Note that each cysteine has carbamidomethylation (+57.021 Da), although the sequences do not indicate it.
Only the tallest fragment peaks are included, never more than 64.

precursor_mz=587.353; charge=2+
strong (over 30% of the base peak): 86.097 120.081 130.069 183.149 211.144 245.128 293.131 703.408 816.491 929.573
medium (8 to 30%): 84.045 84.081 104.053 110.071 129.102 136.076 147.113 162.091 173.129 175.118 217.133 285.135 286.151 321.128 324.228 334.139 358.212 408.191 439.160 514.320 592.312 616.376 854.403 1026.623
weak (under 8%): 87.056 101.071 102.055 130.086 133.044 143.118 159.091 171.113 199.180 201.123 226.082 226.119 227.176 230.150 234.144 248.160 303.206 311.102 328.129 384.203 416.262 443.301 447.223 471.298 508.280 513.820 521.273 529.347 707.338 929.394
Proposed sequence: FPLISSLIQR [0.99]
Mods: none; Calculated monoisotopic mass: 1172.6917 Da; Bond coverage: 8 of 9; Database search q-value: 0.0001; Protein's organism: Aedes aegypti; Precursor neutral mass: 1172.691 Da; Residues the ladder does not order: I8-Q9
What each peak is: 84.045 (imm. Q-NH3); 86.097 (imm. L/I); 101.071 (imm. Q); 120.081 (imm. F); 173.129 (int(IS-CO)); 175.118 (y1); 183.149 (int(PL-CO)); 199.180 (int(LI-CO)); 201.123 (int(IS)); 211.144 (int(PL)); 217.133 (a2); 227.176 (int(LI)); 245.128 (b2); 286.151 (y2-NH3); 324.228 (int(PLI)); 358.212 (b3); 416.262 (y3); 443.301 (a4); 471.298 (b4); 513.820 (y9++); 529.347 (y4); 616.376 (y5); 703.408 (y6); 816.491 (y7); 929.573 (y8); 1026.623 (y9)

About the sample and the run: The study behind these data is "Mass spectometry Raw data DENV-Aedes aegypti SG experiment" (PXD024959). Species in the dataset: Aedes aegypti and Dengue virus. Digestion was done with trypsin.